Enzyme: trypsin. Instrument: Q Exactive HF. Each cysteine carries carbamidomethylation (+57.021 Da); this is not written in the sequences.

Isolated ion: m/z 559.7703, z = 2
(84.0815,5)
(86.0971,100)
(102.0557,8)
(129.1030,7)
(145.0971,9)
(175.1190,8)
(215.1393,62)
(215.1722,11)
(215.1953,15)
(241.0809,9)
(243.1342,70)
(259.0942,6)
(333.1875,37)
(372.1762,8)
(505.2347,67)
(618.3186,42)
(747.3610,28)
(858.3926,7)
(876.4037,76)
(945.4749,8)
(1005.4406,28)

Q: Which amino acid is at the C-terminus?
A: Arginine [R].

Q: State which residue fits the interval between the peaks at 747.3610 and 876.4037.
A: It works out to 129.0427, which fits glutamate (E) (residue mass 129.0426).

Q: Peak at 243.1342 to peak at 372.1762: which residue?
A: Gap: 129.0420 | Match: glutamate (E) | Residue mass: 129.0426

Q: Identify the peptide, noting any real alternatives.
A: {"IEEELGDSAR": "99%"}

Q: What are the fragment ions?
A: immonium L/I at 86.0971 | immonium E at 102.0557 | y1 at 175.1190 | a2 at 215.1393 | int. EE-H2O at 241.0809 | b2 at 243.1342 | int. EE at 259.0942 | y3 at 333.1875 | b3 at 372.1762 | y5 at 505.2347 | y6 at 618.3186 | y7 at 747.3610 | y8-H2O at 858.3926 | y8 at 876.4037 | y9 at 1005.4406

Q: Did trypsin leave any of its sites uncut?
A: It has none.

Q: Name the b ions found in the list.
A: b2 and b3.

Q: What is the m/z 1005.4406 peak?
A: m/z 1005.4406: y9, the last 9 residues (EEELGDSAR), charge 1+.